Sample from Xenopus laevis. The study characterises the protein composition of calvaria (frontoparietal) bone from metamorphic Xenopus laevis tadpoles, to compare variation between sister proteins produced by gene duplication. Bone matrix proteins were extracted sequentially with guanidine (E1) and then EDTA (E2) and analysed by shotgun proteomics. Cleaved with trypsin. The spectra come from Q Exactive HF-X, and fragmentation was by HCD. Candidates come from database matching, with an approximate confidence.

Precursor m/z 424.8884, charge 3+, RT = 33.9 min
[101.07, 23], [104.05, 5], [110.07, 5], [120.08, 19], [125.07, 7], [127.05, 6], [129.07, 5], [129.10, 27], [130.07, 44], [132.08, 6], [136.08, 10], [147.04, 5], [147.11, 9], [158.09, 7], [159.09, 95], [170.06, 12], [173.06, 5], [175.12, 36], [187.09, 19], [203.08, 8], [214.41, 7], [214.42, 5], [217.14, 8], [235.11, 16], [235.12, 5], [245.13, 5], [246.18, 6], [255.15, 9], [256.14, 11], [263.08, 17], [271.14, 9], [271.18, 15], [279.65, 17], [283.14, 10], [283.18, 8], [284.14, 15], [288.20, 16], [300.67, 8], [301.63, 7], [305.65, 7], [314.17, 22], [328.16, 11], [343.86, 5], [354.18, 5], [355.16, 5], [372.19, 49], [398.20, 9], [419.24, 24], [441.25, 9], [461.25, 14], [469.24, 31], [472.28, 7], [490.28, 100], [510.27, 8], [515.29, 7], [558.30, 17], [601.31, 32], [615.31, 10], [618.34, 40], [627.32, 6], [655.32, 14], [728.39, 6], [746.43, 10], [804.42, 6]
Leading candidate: KGDAPWQAMLR
Certainty: high, 99%
Could also be: none in contention
PTMs: none
Monoisotopic mass: 1271.6445 Da
Precursor error: -0.9 ppm
Matched intensity: 59%
Bond coverage: 7 of 10
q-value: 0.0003
Observed mass: 1271.643 Da
Explained peaks:
[101.07, 23] = imm Q, [104.05, 5] = imm M, [110.07, 5] = n/a, [120.08, 19] = n/a, [125.07, 7] = n/a, [127.05, 6] = n/a, [129.07, 5] = n/a, [129.10, 27] = n/a, [130.07, 44] = n/a, [132.08, 6] = n/a, [136.08, 10] = n/a, [147.04, 5] = n/a, [147.11, 9] = n/a, [158.09, 7] = y1-NH3, [159.09, 95] = imm W, [170.06, 12] = n/a, [173.06, 5] = int. GD, [175.12, 36] = y1, [187.09, 19] = n/a, [203.08, 8] = int. AM, [214.41, 7] = n/a, [214.42, 5] = n/a, [217.14, 8] = int. ML-CO, [235.11, 16] = n/a, [235.12, 5] = n/a, [245.13, 5] = int. ML, [246.18, 6] = n/a, [255.15, 9] = n/a, [256.14, 11] = int. PW-CO, [263.08, 17] = n/a, [271.14, 9] = n/a, [271.18, 15] = y2-NH3, [279.65, 17] = n/a, [283.14, 10] = b3-H2O, [283.18, 8] = n/a, [284.14, 15] = int. PW, [288.20, 16] = y2, [300.67, 8] = n/a, [301.63, 7] = n/a, [305.65, 7] = n/a, [314.17, 22] = n/a, [328.16, 11] = b6(2+), [343.86, 5] = n/a, [354.18, 5] = b4-H2O, [355.16, 5] = b4-NH3, [372.19, 49] = b4, [398.20, 9] = n/a, [419.24, 24] = y3, [441.25, 9] = a5, [461.25, 14] = n/a, [469.24, 31] = b5, [472.28, 7] = n/a, [490.28, 100] = y4, [510.27, 8] = n/a, [515.29, 7] = n/a, [558.30, 17] = n/a, [601.31, 32] = y5-NH3, [615.31, 10] = n/a, [618.34, 40] = y5, [627.32, 6] = a6, [655.32, 14] = b6, [728.39, 6] = n/a, [746.43, 10] = n/a, [804.42, 6] = y6